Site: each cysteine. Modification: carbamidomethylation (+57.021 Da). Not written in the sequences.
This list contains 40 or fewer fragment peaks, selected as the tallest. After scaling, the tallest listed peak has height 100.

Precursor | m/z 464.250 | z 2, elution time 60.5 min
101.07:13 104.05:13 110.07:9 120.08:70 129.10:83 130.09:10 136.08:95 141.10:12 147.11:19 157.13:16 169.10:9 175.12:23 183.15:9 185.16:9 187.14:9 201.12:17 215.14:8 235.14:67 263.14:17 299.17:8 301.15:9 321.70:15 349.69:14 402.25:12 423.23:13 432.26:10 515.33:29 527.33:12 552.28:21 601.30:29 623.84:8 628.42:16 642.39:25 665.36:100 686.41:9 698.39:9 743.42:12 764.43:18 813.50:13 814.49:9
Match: YVLETFR [secure, 98%]
PTMs: none
Elemental formula: C44H66N10O12
Calculated mass: 926.4862 Da
Explained intensity: 47%
Bond coverage: 5 of 6
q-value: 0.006
From protein: RagB/SusD family nutrient uptake outer membrane protein (DWX27_02180, A0A3E4KPR3)
Residues: 67-73
Protein's organism: Bacteroides intestinalis
Neutral mass: 926.485 Da
Order not shown by the fragments: T5-F6
Peak assignments:
mz,ion
120.08,imm(F)
136.08,imm(Y)
175.12,y(1)
235.14,a(2)
263.14,b(2)
423.23,y(3)
552.28,y(4)
665.36,y(5)
764.43,y(6)
Apparently also in the isolation window: LGQLLLNR (2+, m/z 463.79): b(3) 299.17, y(3) 402.25, y(4) 515.33, y(5) 628.42, y(7) 813.50

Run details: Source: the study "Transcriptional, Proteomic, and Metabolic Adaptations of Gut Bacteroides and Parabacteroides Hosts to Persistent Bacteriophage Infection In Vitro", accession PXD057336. Enzyme: trypsin. Instrument: Orbitrap Exploris 480; fragmentation: HCD.